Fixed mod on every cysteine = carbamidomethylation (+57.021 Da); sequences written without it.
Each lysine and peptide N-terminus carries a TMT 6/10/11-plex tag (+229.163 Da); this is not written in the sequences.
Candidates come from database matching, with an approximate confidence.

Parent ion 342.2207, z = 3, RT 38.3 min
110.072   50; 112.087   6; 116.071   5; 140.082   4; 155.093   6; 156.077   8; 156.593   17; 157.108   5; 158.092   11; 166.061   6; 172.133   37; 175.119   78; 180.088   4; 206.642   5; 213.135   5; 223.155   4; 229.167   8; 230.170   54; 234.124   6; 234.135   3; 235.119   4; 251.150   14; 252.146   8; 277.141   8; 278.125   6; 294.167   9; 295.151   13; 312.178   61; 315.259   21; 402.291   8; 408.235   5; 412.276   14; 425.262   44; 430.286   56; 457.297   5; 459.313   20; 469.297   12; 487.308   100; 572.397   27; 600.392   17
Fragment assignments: {"y(1)": 175.119, "y(2)": 312.178, "y(2)++": 156.593, "y(3)": 425.262, "y(3)++": 213.135, "b(2)": 430.286, "b(4)": 600.392, "y(1)-H2O": 157.108, "y(1)-NH3": 158.092, "y(2)-H2O": 294.167, "y(2)-NH3": 295.151, "y(3)-NH3": 408.235, "b(2)-H2O": 412.276, "a(1)": 315.259, "a(2)": 402.291, "a(4)": 572.397, "internal IH-CO": 223.155, "internal IH": 251.150, "immonium H": 110.072, "immonium R-NH3": 112.087, "whole tag": 230.170}
Candidate: ISLGIHR [70%]
Precursor neutral mass: 1023.640 Da

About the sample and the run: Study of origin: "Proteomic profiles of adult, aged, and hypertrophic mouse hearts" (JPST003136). Sample: Mus musculus. The sample: strain: C57BL/6J; material: heart left ventricle. Digestion enzyme: trypsin. Spectra were recorded on Q Exactive using HCD fragmentation.